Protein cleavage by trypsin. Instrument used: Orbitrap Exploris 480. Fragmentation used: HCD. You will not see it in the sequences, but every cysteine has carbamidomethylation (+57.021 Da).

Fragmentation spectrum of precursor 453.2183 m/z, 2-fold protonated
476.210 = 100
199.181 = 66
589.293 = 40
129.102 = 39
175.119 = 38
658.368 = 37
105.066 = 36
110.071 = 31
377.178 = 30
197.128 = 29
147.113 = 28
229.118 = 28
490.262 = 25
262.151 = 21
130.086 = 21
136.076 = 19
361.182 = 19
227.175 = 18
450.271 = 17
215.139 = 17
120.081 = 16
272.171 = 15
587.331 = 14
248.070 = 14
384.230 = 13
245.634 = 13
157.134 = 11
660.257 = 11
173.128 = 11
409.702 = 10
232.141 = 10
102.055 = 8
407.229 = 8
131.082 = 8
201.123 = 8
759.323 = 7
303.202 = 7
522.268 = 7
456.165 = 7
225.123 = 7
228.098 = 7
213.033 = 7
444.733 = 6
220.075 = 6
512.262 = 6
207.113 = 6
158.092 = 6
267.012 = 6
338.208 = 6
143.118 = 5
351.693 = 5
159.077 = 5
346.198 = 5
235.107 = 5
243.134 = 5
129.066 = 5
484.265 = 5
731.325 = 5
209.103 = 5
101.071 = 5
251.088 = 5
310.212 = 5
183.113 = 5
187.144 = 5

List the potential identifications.
SCAHFGVK
Confidence in the match: 0.99

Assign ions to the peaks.
ion	m/z
imm. H	110.071
imm. F	120.081
y1-H2O	129.102
y1-NH3	130.086
y1	147.113
a2	220.075
b2	248.070
y3	303.202
y7++	409.702
y4	450.271
b4	456.165
y5	587.331
y6	658.368
b6	660.257
a7	731.325
b7	759.323

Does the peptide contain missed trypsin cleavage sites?
Missed cleavages: none.

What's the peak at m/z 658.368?
The ion y6 gives the peak at m/z 658.368; it corresponds to the last 6 residues (AHFGVK), charge 1+.

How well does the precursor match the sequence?
From the calculated m/z, 453.2185, an error of -0.5 ppm follows.

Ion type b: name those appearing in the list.
b2, b4, b6 and b7.